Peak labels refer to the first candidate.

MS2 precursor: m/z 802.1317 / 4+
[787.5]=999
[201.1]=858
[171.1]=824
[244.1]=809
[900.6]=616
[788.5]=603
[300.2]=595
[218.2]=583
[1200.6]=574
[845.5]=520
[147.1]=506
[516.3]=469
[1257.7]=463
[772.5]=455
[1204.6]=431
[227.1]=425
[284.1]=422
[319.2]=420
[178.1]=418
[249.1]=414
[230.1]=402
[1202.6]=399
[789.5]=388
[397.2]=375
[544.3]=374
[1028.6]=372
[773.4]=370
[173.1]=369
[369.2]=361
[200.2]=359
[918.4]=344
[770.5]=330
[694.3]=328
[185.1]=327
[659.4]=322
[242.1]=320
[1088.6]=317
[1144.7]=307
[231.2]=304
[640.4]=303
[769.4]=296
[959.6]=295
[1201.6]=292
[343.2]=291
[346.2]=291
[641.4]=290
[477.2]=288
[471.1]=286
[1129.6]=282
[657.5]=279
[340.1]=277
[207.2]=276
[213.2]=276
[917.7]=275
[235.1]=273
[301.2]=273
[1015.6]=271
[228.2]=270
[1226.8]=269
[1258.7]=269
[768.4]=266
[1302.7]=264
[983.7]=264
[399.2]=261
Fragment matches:
1088.6: y10+
1202.6: y11+
769.4: y21+++
227.1: b2+
284.1: b3+
397.2: b4+
544.3: b5+
657.5: b6+
900.6: b8+
1226.8: b11+
787.5: b14++
343.2: y3-NH3+
768.4: b7-NH3+
Best hit: PEGLFLQDNIVAEFSVDENGHMC[Carbamidomethyl]ATAKGR 90%
Monoisotopic mass: 3204.4968 Da; Share of listed intensity explained: 21%; Cleavages seen: 10 of 28; Neutral mass: 3204.498 Da; Peptide ends: one end was not made by the enzyme; Order not shown by the fragments: P1-E2, Q7-D8, N9-V11, A12-F14, S15-E18, G20-R29

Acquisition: Digestion: trypsin. Fragmented by HCD. MS2 resolution: low (0.5 m/z tolerance).